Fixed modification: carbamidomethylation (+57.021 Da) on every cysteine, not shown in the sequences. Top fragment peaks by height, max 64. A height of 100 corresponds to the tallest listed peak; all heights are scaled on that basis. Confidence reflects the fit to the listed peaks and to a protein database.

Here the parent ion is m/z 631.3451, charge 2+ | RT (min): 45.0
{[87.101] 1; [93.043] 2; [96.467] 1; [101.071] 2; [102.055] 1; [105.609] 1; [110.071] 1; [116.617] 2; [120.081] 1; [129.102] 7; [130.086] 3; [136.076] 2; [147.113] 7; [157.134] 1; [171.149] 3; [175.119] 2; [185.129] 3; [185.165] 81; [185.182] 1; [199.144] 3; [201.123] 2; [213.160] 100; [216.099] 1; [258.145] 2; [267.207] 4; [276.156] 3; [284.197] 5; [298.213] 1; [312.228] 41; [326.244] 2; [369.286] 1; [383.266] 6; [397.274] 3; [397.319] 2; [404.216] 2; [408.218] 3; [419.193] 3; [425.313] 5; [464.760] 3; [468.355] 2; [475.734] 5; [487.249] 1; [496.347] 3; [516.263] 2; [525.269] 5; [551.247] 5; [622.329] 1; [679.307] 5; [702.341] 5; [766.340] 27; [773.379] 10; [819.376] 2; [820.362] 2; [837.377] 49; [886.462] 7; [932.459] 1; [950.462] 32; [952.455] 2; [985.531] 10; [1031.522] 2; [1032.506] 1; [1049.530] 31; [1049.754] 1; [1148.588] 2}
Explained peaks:
147.113  y1 +K
276.156  y2 +E
404.216  y3 +Q
551.247  y4 +M[+15.9949]
679.307  y5 +Q
766.340  y6 +S
837.377  y7 +A
419.193  y7^2
950.462  y8 +L
475.734  y8^2
1049.530  y9 +V
525.269  y9^2
1148.588  y10 +V
213.160  b2 +IV
312.228  b3 +V
425.313  b4 +L
496.347  b5 +A
129.102  y1-H2O
130.086  y1-NH3
258.145  y2-H2O
487.249  y4-CH4SO
702.341  y6-CH4SO
773.379  y7-CH4SO
886.462  y8-CH4SO
932.459  y8-H2O
985.531  y9-CH4SO
1031.522  y9-H2O
1032.506  y9-NH3
516.263  y9-H2O^2
185.165  a2
397.319  a4
468.355  a5
157.134  LA-CO internal
171.149  VV-CO internal
185.129  LA internal
199.144  VV internal
216.099  SQ internal
284.197  VLA internal
383.266  VVLA internal
101.071  Imm-Q
102.055  Imm-E
Likeliest peptide: IVVLASQM[+15.9949]QEK
Chance of being right: 0.99
Mods: oxidation on M8; Calculated mass: 1260.6748 Da; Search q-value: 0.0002; Source protein: Cct-8 (WBGene00280215, A0A2A6CM09); Protein positions: 84-94; Order not fixed by the main ion series: none

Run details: Species listed for the study: Caenorhabditis briggsae and Pristionchus pacificus. Conditions of this sample: material: whole animals (gravid adults); genotype: wild type; treatment: IgG control (rabbit IgG); time: adult; extract: immunoprecipitation. Proteolytic enzyme: trypsin. Mass spectrometer Q Exactive Plus, fragmentation HCD.